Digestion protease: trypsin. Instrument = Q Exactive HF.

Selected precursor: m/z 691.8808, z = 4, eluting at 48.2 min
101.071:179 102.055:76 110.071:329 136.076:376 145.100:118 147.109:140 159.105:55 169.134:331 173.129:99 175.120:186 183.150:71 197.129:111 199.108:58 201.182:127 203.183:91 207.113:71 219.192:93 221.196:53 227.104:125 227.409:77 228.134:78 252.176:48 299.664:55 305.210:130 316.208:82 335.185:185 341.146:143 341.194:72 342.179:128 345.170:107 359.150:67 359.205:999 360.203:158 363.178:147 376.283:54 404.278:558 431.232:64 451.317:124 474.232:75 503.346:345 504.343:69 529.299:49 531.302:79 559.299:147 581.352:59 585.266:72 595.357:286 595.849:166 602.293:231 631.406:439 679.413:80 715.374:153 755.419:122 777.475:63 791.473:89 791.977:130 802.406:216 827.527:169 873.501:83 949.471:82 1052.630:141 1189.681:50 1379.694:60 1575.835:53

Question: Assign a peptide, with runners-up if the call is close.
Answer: [iTRAQ8plex]-VVQPVPGAHPVPVYAFSIQDPSR
ID confidence: 99%
Other possibilities: none in contention

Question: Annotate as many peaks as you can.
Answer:
- y3, 359.205
- b1, 404.278
- b3, 631.406
- Y immonium, 136.076
- b2, 503.346
- int PV-28, 169.134
- H immonium, 110.071
- b9^2, 595.357
- y5, 602.293
- y7, 802.406
- y1, 175.120
- Q immonium, 101.071
- b5, 827.527
- y6, 715.374
- int PGAH, 363.178
- int PVPGAH, 559.299
- int QDP, 341.146
- b8, 1052.630
- cleaved tag, 305.210
- b13^2 isotope, 791.977
- y3-17, 342.179
- int PV, 197.129
- b13^2, 791.473
- y8, 949.471
- int VQ, 228.134
- y4, 474.232
- y5-17, 585.266
- y3-18, 341.194
- y12, 1379.694
- a1, 376.283
- y14, 1575.835
- b9, 1189.681